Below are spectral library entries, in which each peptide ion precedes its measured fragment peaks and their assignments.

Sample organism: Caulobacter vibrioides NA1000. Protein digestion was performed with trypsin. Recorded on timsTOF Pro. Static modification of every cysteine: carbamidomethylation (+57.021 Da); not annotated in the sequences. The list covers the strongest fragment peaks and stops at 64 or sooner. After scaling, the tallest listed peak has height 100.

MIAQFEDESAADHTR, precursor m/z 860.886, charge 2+
245.13	4	b(2)
316.17	3	b(3)
333.19	2	?
347.17	2	internal AQF
374.12	2	internal EDE
392.20	2	?
413.22	15	y(3)
415.23	3	?
418.21	2	?
445.21	2	?
450.22	3	?
528.26	5	y(4)
546.21	2	?
563.30	2	a(5)
574.29	3	?
582.95	2	?
591.29	3	b(5)
598.82	2	?
599.26	4	?
599.29	7	y(5)
604.31	2	?
642.63	2	?
643.70	2	?
647.33	2	?
650.25	2	?
650.33	2	?
669.75	3	?
670.33	4	y(6)
694.29	5	y(12)-H2O^2+
695.80	3	?
705.70	2	?
706.33	2	?
708.80	2	?
721.81	3	?
729.82	2	y(13)-H2O^2+
730.31	2	y(13)-NH3^2+
757.36	5	y(7)
758.49	2	?
759.35	3	?
773.83	2	b(14)^2+
795.36	2	y(14)^2+
795.86	4	?
801.86	2	?
816.88	3	?
835.37	2	b(7)
851.87	5	prec-H2O^2+
852.35	3	?
852.60	2	?
852.91	2	?
862.87	3	?
868.39	3	y(8)-H2O
886.39	2	y(8)
887.40	2	?
932.42	2	?
964.41	3	b(8)
1001.42	4	y(9)
1112.46	2	y(10)-H2O
1130.46	12	y(10)
1277.54	5	y(11)
1277.60	2	?
1279.53	2	?
1405.59	7	y(12)
1476.64	20	y(13)
1720.76	100	prec
Est. probability: 0.99

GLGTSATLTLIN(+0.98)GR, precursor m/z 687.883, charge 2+
228.13	8	b(3)
231.11	10	?
245.10	7	?
296.19	8	?
310.21	7	?
329.18	11	b(4)
341.18	8	?
345.20	8	?
347.17	20	y(3)
347.19	7	?
370.20	7	?
370.21	8	?
382.18	12	?
386.21	7	?
394.20	9	?
398.20	14	b(5)-H2O
416.22	7	b(5)
432.18	7	?
434.21	10	?
436.26	7	?
450.77	8	?
460.25	41	y(4)
468.28	7	?
469.24	12	b(6)-H2O
475.19	7	?
489.25	7	?
492.76	13	?
514.79	8	y(10)-H2O^2+
522.78	9	?
544.35	15	?
554.78	8	?
561.30	9	?
567.28	12	?
570.30	42	?
573.34	10	y(5)
583.80	13	?
589.35	9	?
589.86	7	?
593.82	13	y(12)-H2O^2+
603.31	8	?
617.70	7	?
650.34	8	?
669.87	15	?
670.87	11	?
674.38	100	y(6)
674.40	8	?
678.87	31	prec-H2O^2+
684.38	7	?
711.45	8	?
723.37	7	?
784.44	7	?
786.42	10	?
787.47	34	y(7)
802.43	15	b(9)
814.47	7	?
823.47	8	?
880.50	7	?
888.51	79	y(8)
898.50	8	?
959.55	35	y(9)
1046.55	9	?
1046.58	46	y(10)
1187.50	8	?
1204.65	25	y(12)
Est. probability: 0.90